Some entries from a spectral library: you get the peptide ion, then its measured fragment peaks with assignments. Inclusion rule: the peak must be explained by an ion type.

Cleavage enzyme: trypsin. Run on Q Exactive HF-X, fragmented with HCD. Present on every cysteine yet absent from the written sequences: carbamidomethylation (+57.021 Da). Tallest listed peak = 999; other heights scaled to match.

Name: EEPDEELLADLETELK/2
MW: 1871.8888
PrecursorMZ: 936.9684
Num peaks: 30
129.104 92 y(1)-18
130.088 79 y(1)-17
147.115 128 y(1)
199.183 87 internal LL-28
213.090 376 internal PD
227.179 88 internal LL
231.100 194 a(2)
241.085 127 b(2)-18
259.096 218 b(2)
260.201 145 y(2)
342.134 459 internal EPD
389.244 77 y(3)
453.167 145 b(4)-18
471.178 578 b(4)
490.294 158 y(4)
582.212 144 b(5)-18
584.264 311 internal PDEEL
619.335 82 y(5)
697.350 165 internal PDEELL
711.256 129 b(6)-18
732.424 192 y(6)
807.921 697 y(14)^2
824.336 76 b(7)-18
842.345 63 b(7)
847.453 405 y(7)
918.491 999 y(8)
1031.581 604 y(9)
1144.664 379 y(10)
1402.752 75 y(12)
1517.777 78 y(13)
Confidence: very high, 99%